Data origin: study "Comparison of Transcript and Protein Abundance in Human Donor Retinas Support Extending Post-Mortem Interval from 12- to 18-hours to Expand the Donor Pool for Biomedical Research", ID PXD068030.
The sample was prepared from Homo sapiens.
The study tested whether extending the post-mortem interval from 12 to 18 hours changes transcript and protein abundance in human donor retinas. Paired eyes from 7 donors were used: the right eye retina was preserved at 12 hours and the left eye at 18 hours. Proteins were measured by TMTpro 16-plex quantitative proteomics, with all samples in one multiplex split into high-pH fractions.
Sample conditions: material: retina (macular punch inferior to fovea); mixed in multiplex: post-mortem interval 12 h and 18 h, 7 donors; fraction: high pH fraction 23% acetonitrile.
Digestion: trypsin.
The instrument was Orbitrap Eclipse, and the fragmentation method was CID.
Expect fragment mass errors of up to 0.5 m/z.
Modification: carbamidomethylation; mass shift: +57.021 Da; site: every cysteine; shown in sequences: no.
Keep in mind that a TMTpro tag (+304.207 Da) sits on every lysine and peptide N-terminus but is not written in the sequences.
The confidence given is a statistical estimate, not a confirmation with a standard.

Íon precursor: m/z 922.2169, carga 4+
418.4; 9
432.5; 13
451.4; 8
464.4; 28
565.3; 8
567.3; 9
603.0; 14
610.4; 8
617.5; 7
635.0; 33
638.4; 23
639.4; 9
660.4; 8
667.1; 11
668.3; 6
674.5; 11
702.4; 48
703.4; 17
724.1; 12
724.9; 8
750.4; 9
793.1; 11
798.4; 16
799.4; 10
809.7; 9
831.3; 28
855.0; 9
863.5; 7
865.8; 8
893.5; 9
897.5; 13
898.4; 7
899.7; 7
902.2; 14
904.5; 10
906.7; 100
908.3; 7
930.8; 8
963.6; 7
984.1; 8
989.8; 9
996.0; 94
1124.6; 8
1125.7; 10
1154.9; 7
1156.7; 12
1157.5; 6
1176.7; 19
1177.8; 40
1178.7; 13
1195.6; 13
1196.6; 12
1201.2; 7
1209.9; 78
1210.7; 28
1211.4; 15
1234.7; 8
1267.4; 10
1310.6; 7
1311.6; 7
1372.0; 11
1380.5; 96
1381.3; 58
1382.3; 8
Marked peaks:
418.4 → b1
464.4 → b5^2
565.3 → b2
635.0 → b8^2
674.5 → a3
702.4 → b3
703.4 → b3 M+1
750.4 → b14^3
798.4 → y6
831.3 → b16^3
855.0 → b17^3
897.5 → y7
898.4 → y7 M+1
930.8 → b19^3
996.0 → y23^3
1124.6 → y9
1125.7 → y16^2 or a7
1195.6 → y10
1196.6 → y10 M+1
1209.9 → y18^2
1267.4 → y19^2
1310.6 → y11
1311.6 → y11 M+1
1380.5 → y21^2
Putative IDs:
1) LM[Oxidation]HPQPEDPAKESYQDANLVFEEFAR | 0.99
Chemical formula: C152[13C]14H251N37[15N]4O51S | Calculated monoisotopic mass: 3684.8379 Da | Matched intensity: 50% | Bonds covered: 12 of 25 | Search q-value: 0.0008 | Source protein: S-arrestin (SAG, P10523) | Protein positions: 359-384 | Organism: Homo sapiens